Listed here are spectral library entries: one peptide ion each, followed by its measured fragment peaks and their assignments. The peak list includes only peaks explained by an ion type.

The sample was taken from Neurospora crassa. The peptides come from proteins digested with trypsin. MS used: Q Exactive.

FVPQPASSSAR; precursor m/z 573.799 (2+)
#1 101.071,0.023 [Imm-Q]
#2 112.087,0.013 [Imm-R-NH3]
#3 120.081,0.207 [Imm-F]
#4 141.102,0.024 [int. PA-CO]
#5 158.092,0.038 [y1-NH3]
#6 169.097,0.013 [int. PA]
#7 175.119,0.157 [y1]
#8 198.123,0.172 [int. PQ-CO]
#9 219.149,0.152 [a2]
#10 226.118,0.393 [int. PQ]
#11 247.143,0.024 [b2]
#12 333.188,0.011 [y3]
#13 338.173,0.066 [y7²⁺]
#14 393.197,0.050 [y8-H2O²⁺]
#15 420.218,0.013 [y4]
#16 442.217,0.010 [y9-NH3²⁺]
#17 450.730,0.012 [y9²⁺]
#18 507.254,0.048 [y5]
#19 578.284,0.045 [y6]
#20 657.328,0.025 [y7-H2O]
#21 658.315,0.051 [y7-NH3]
#22 675.341,1.000 [y7]
#23 786.370,0.027 [y8-NH3]
#24 803.392,0.029 [y8]
#25 900.453,0.208 [y9]
Chance of being right: 99%